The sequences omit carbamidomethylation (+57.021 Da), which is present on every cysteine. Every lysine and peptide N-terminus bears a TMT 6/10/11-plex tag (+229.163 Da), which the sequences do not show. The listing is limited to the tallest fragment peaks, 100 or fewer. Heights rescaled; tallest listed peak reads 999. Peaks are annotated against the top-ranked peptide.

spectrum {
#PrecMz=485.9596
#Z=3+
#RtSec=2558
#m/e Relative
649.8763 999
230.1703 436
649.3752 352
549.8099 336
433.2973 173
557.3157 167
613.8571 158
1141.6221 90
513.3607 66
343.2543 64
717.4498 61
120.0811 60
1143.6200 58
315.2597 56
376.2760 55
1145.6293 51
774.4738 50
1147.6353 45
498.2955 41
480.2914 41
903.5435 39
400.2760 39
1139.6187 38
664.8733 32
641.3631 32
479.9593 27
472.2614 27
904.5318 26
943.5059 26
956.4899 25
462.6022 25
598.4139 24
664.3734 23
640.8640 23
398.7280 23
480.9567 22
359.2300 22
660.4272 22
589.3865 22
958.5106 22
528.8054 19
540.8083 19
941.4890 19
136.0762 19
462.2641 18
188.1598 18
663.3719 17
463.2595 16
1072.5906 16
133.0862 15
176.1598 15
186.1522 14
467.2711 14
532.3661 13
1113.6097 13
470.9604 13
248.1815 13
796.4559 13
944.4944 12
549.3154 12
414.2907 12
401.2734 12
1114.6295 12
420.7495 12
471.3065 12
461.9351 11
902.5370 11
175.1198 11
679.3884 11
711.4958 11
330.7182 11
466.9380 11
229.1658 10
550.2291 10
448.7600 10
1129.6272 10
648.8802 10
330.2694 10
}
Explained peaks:
120.08	F immonium
136.08	Y immonium
230.17	intact tag
315.26	a1
343.25	b1
376.28	y1
398.73	y4²⁺
463.26	y5-H2O²⁺
472.26	y5²⁺
479.96	precursor-H2O³⁺
480.29	precursor-NH3³⁺
513.36	b3
557.32	y7²⁺
660.43	b4
796.46	y4
943.51	y5
1113.61	y7
Peptide call: LVAFYQEK (favoured, 70%)

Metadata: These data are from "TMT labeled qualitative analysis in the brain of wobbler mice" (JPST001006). The sample under study is from Mus musculus. Digest: trypsin. Note that the instrument was Q Exactive.